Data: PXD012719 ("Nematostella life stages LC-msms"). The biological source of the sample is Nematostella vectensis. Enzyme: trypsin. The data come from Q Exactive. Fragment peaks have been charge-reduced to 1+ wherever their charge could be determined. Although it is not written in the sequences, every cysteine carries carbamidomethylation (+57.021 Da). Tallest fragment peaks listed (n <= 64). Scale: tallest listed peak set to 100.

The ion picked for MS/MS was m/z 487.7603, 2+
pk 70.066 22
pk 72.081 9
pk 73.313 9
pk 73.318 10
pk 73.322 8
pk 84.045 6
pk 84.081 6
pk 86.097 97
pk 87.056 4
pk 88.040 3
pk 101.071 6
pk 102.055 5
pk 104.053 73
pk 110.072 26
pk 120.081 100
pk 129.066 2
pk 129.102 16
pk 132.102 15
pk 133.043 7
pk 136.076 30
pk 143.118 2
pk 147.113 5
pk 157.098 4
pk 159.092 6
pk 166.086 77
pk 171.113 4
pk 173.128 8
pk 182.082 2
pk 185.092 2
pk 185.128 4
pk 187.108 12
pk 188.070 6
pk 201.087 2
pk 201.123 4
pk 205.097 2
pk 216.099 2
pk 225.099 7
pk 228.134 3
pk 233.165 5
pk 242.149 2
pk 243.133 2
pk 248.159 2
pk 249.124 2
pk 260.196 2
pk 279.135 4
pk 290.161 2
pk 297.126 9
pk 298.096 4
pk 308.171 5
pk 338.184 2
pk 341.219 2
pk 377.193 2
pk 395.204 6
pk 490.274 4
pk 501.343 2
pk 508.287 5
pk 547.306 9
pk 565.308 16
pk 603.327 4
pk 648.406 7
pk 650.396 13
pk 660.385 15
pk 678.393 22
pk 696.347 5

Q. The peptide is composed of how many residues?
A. Peptide length = 9 residues.

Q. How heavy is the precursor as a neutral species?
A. Computed: 973.506 Da. Method: (m/z − 1.00728) × 2.

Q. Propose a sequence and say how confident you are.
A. GIHSIGLMF
Match confidence: 0.99

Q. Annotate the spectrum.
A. y1 (166.086) | y2 (297.126) | b2 (171.113) | b3 (308.171) | b4 (395.204) | b5 (508.287) | b6 (565.308) | b7 (678.393) | b3-H2O (290.161) | b4-H2O (377.193) | b5-H2O (490.274) | b7-H2O (660.385) | a2 (143.118) | a7 (650.396) | internal SI-CO (173.128) | internal SI (201.123) | internal HS (225.099) | internal IHS (338.184) | Imm-L/I (86.097) | Imm-M (104.053) | Imm-H (110.072) | Imm-F (120.081)

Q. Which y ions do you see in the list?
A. y1 and y2.